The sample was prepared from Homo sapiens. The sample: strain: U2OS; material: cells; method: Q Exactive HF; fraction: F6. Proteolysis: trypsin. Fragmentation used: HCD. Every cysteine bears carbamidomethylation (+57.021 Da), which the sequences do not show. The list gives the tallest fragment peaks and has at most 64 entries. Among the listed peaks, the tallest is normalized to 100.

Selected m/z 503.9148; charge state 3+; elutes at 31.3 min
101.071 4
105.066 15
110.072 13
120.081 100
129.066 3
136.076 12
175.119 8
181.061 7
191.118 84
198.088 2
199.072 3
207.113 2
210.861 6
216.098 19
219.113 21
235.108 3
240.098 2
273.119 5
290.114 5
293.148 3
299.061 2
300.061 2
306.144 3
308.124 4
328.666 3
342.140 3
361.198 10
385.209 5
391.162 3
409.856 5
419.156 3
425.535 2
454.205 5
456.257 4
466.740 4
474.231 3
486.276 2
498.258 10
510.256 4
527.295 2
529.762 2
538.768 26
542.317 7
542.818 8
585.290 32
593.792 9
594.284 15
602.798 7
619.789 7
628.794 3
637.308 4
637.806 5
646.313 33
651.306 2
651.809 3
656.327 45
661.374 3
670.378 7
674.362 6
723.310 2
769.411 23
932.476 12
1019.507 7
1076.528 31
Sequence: AFSQGSYLASHWR (0.99)
Elemental formula: C69H96N20O19; Share of listed intensity explained: 83%; Bonds covered: 11 of 12; From protein: Zinc finger protein 835 (ZNF835, Q9Y2P0); Residues: 174-186; Order not fixed by the main ion series: A1-F2
Peak assignments:
101.071 4 (Q immonium)
105.066 15 (unknown)
110.072 13 (H immonium)
120.081 100 (F immonium)
129.066 3 (unknown)
136.076 12 (Y immonium)
175.119 8 (y(1))
181.061 7 (unknown)
191.118 84 (a(2))
198.088 2 (internal SQ-H2O)
199.072 3 (unknown)
207.113 2 (internal FS-CO)
210.861 6 (unknown)
216.098 19 (internal SQ)
219.113 21 (b(2))
235.108 3 (internal FS)
240.098 2 (unknown)
273.119 5 (internal SQG)
290.114 5 (internal GSY-H2O)
293.148 3 (y(4)^2+)
299.061 2 (unknown)
300.061 2 (unknown)
306.144 3 (b(3))
308.124 4 (internal GSY)
328.666 3 (y(5)^2+)
342.140 3 (unknown)
361.198 10 (y(2))
385.209 5 (y(6)^2+)
391.162 3 (unknown)
409.856 5 (unknown)
419.156 3 (unknown)
425.535 2 (unknown)
454.205 5 (unknown)
456.257 4 (unknown)
466.740 4 (y(7)^2+)
474.231 3 (unknown)
486.276 2 (unknown)
498.258 10 (y(3))
510.256 4 (y(8)^2+)
527.295 2 (unknown)
529.762 2 (y(9)-H2O^2+)
538.768 26 (y(9)^2+)
542.317 7 (unknown)
542.818 8 (unknown)
585.290 32 (y(4))
593.792 9 (y(10)-H2O^2+)
594.284 15 (y(10)-NH3^2+)
602.798 7 (y(10)^2+)
619.789 7 (unknown)
628.794 3 (unknown)
637.308 4 (y(11)-H2O^2+)
637.806 5 (y(11)-NH3^2+)
646.313 33 (y(11)^2+)
651.306 2 (unknown)
651.809 3 (unknown)
656.327 45 (y(5))
661.374 3 (unknown)
670.378 7 (unknown)
674.362 6 (unknown)
723.310 2 (b(7)-H2O)
769.411 23 (y(6))
932.476 12 (y(7))
1019.507 7 (y(8))
1076.528 31 (y(9))